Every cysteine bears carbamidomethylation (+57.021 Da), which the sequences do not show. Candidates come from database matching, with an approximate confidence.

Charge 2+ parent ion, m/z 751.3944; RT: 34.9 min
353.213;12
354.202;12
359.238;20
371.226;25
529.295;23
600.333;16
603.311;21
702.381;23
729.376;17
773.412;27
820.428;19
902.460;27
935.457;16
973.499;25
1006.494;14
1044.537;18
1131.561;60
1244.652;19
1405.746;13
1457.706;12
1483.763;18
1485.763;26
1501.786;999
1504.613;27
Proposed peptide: KEISAAEAVEDAIR
Estimated probability: 99%
Theoretical neutral mass: 1500.7784 Da | Backbone bonds with an ion: 9 of 13 | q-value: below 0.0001 | Neutral mass: 1500.774 Da
Peak annotations: b3-H2O (353.213), b3-NH3 (354.202), y3 (359.238), b3 (371.226), b5 (529.295), b6 (600.333), y5 (603.311), y6 (702.381), b7 (729.376), y7 (773.412), y8 (902.460), y9 (973.499), y10 (1044.537), y11 (1131.561), y12 (1244.652), p (1501.786)

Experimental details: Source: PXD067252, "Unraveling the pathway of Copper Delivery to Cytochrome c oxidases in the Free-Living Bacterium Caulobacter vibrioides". Organism(s): Caulobacter vibrioides NA1000. Sample conditions: strain: NA1000; material: whole cells. Digested with trypsin. Instrument for these spectra: timsTOF Pro.